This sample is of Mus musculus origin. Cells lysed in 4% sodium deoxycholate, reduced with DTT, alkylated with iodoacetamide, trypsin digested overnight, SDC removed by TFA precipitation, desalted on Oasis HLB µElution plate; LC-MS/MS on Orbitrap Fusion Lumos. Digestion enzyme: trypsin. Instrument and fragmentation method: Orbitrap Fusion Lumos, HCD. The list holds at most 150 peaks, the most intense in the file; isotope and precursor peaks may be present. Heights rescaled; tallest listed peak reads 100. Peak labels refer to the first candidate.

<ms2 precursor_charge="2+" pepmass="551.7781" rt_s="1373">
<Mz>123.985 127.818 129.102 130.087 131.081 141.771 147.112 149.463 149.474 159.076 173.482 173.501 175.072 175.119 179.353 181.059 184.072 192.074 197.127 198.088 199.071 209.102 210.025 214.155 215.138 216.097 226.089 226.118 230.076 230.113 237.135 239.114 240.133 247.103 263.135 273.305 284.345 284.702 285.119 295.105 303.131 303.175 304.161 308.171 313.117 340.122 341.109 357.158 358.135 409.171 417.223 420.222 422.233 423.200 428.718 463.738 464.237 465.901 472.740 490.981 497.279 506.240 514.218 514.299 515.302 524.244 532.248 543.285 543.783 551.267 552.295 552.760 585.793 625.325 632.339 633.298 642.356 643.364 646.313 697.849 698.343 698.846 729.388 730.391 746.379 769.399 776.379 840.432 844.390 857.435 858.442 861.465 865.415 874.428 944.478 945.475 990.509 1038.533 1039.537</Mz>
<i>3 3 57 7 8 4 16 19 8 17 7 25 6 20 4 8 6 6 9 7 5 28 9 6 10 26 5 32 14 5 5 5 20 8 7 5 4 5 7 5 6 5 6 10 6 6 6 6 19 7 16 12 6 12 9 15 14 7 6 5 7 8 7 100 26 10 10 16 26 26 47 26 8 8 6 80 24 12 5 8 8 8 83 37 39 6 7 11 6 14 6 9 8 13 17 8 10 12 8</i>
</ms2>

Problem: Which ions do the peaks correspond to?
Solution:
mz,ion
131.08,a2
159.08,b2
175.12,y1
285.12,int(SSQ-H2O)
303.13,int(SSQ)
304.16,y2
420.22,y7-H2O²⁺
463.74,y8-H2O²⁺
464.24,y8-H2O²⁺+i
472.74,y8²⁺
514.30,y4
515.30,y4+i
625.33,y5-NH3
642.36,y5
643.36,y5+i
729.39,y6
730.39,y6+i
944.48,y8
945.48,y8+i

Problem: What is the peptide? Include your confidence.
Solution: ASSQSQPLER
Probability correct: 99%
Other candidates: nothing close

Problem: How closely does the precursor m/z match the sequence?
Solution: Theoretical m/z = 551.7780, thus error = +0.2 ppm.

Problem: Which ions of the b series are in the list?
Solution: b2.

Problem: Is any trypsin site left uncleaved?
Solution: No site was missed.

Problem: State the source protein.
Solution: Oxysterol-binding protein-related protein 2 (Osbpl2, Q8BX94), residues 120 to 129.